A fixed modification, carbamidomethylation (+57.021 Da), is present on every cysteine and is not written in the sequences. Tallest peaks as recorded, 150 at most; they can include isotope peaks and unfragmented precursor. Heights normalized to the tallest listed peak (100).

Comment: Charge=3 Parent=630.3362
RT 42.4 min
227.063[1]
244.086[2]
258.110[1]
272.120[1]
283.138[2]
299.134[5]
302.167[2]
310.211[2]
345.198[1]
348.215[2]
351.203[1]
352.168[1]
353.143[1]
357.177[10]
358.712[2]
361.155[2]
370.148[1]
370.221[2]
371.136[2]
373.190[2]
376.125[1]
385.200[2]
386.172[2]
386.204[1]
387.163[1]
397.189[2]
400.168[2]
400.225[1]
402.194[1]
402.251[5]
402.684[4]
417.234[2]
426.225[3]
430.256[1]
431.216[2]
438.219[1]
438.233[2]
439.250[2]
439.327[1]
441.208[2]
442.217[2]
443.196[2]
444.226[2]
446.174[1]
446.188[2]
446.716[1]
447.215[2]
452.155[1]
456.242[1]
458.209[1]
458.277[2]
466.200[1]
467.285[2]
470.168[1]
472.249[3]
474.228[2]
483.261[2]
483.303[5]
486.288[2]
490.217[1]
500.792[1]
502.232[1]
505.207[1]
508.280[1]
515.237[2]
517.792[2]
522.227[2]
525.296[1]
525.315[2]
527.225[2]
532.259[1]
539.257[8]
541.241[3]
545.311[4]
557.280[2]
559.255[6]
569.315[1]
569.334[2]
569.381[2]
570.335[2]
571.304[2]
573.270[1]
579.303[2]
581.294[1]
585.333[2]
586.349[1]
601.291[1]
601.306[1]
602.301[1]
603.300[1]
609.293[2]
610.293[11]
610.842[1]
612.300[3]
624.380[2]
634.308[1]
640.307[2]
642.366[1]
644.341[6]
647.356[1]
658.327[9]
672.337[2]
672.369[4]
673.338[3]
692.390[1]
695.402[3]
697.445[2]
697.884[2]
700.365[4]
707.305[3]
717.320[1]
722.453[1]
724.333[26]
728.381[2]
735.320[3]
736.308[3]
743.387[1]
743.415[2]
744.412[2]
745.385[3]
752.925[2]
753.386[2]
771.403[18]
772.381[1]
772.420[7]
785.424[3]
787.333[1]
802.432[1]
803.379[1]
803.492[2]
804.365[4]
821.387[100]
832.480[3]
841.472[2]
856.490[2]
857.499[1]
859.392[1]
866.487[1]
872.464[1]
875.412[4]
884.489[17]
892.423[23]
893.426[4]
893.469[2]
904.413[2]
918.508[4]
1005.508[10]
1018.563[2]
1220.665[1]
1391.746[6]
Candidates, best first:
1. VLLGEGMAILAPNANSYR (0.99)
PTMs: none | Molecular formula: C83H137N23O25S | Calculated monoisotopic mass: 1887.9877 Da | Matched intensity: 51% | Protein: Glutamine synthetase (glnA3, A0A0H3CCN7) | Species: Caulobacter vibrioides | Observed mass: 1887.987 Da | Residues whose order the peaks leave open: V1-G6, N15-R18
Peaks accounted for:
APN internal: 283.138
LGEG internal: 357.177
GMAI internal: 373.190
NANS internal: 387.163
y_7-H2O++: 402.194
y_7-NH3++: 402.684
y_8++: 446.716
y_4-NH3: 522.227
y_4: 539.257
b_6: 569.334
y_5: 610.293
a_7: 672.369
b_7: 700.365
y_6-NH3: 707.305
y_6: 724.333
b_8-H2O: 753.386
b_8: 771.403
y_7-H2O: 803.379
y_7-NH3: 804.365
y_7: 821.387
a_9: 856.490
a_9 M+1: 857.499
b_9-H2O: 866.487
b_9: 884.489
y_8: 892.423
y_8 M+1: 893.426
y_9: 1005.508

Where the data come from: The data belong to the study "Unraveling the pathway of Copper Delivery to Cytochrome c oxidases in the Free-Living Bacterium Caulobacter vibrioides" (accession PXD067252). The material is from Caulobacter vibrioides NA1000. Sample details: strain: NA1000; material: whole cells. For digestion, trypsin was used. The instrument was timsTOF Pro.